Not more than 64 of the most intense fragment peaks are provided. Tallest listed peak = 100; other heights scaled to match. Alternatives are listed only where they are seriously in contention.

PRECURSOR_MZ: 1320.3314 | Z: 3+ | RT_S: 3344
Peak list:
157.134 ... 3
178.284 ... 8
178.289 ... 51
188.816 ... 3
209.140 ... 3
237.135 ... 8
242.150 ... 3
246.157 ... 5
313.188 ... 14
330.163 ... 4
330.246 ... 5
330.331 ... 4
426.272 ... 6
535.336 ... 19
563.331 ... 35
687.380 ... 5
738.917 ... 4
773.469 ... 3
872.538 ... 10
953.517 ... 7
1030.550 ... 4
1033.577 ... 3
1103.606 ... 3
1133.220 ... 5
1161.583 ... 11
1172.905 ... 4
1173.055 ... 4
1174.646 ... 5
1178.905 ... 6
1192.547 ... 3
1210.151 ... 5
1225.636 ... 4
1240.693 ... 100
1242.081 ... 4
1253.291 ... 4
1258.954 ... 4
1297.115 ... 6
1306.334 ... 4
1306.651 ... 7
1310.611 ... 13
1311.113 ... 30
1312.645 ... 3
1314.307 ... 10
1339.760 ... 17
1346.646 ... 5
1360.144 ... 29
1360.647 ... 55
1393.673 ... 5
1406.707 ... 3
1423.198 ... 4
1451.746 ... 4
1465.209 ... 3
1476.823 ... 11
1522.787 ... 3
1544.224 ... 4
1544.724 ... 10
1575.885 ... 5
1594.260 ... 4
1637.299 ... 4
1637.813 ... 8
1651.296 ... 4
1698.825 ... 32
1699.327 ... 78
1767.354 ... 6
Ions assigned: y_2 +AR (246.157), y_6 (687.380), y_9 +TLE (1030.550), y_11 +PL (1240.693), y_12 +V (1339.760), y_13 +H (1476.823), y_13^2+ (738.917), y_14 +V (1575.885), y_17^2+ +QMA (953.517), y_21^2+ (1161.583), y_28^2+ (1544.224), y_31^2+ +PLV (1698.825), y_32^2+ +H (1767.354), y_34^3+ +QL (1258.954), b_3 +AIQ (313.188), b_4 +L (426.272), b_5 +H (563.331), b_7 +PL (773.469), b_8 +V (872.538), b_10 +C[Carbamidomethyl]A (1103.606), b_11 +A (1174.646), b_13 +YN (1451.746), b_14 +A (1522.787), b_15 +D (1637.813), b_22^2+ (1192.547), b_23^2+ +V (1242.081), b_24^2+ +H (1310.611), b_25^2+ +V (1360.144), b_27^2+ +PL (1465.209), a_2 (157.134), a_5 (535.336), internal-VH-CO (209.140), internal-VH (237.135), internal-IQ (242.150), b_24^2+ isotope (1311.113), b_25^2+ isotope (1360.647), y_28^2+ isotope (1544.724), y_31^2+ isotope (1699.327)
Peptide: AIQLHPLVC[Carbamidomethyl]AAYNADFDGD[Dehydrated]QMAVHVPLTLEAQLEAR
Estimated confidence: tentative, 45%
Also possible: AIQLHPLVC[Carbamidomethyl]AAYNADFD[Dehydrated]GDQMAVHVPLTLEAQLEAR (tentative, 45%); something else (doubtful, 10%)
Localization is not certain.
Protein match: DNA-directed RNA polymerase subunit beta' (rpoC, P0A8T8) | Position in protein: 446-481 | Protein's organism: Escherichia coli | Precursor neutral mass: 3957.972 Da

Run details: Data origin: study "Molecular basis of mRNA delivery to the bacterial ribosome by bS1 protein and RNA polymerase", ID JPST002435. Species sampled: Escherichia coli. Experimental condition: fraction: peptide SEC fraction 5. The peptides come from proteins digested with trypsin. The instrument was Orbitrap Fusion Lumos, and the fragmentation method was HCD.